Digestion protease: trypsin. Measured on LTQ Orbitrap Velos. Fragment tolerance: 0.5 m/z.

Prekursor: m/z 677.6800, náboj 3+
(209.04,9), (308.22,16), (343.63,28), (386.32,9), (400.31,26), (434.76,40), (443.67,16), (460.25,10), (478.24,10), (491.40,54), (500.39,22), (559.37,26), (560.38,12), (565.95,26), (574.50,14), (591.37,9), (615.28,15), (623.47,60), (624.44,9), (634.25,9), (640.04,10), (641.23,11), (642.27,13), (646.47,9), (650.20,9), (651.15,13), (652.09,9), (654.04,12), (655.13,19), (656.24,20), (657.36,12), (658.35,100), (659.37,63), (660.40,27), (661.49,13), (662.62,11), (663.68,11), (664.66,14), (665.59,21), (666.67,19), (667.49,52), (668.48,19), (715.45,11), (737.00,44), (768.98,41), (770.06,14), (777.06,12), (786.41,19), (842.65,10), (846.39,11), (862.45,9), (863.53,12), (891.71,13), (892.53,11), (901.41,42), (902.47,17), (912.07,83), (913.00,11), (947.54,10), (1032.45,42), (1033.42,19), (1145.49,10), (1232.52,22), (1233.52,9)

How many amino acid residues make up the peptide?
It has 19 residues.

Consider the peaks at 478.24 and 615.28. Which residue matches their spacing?
Observed 137.04, residue mass 137.06, matched to histidine (H).

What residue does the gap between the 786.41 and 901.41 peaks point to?
For a gap of 115.00, the match is aspartate (D), with residue mass 115.03.

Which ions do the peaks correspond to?
- b2, 209.04
- b6^2+, 308.22
- b7^2+, 343.63
- b8^2+, 400.31
- b9-18^2+, 434.76
- b9^2+, 443.67
- b5-18, 460.25
- b5, 478.24
- b10-18^2+, 491.40
- b10^2+, 500.39
- y5, 559.37
- y5 13C, 560.38
- b11^2+, 565.95
- b6, 615.28
- b12^2+, 623.47
- y6-17, 656.24
- a7, 658.35
- b14^2+, 737.00
- y7, 786.41
- y16^2+, 863.53
- y8, 901.41
- y8 13C, 902.47
- y17^2+, 912.07
- y18^2+, 947.54
- y9, 1032.45
- y9 13C, 1033.42
- y10, 1145.49
- y11, 1232.52
- y11 13C, 1233.52

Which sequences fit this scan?
* HAPATHAISLMDLNPDSLK | 99%

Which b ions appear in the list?
b2, b5, b6, b7, b8, b9, b10, b11, b12 and b14.

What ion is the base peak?
You are looking at a7 at m/z 658.35, which corresponds to the first 7 residues (HAPATHA), charge 1+, minus CO.

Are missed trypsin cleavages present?
It has none.

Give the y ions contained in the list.
y5, y7, y8, y9, y10, y11, y16, y17 and y18.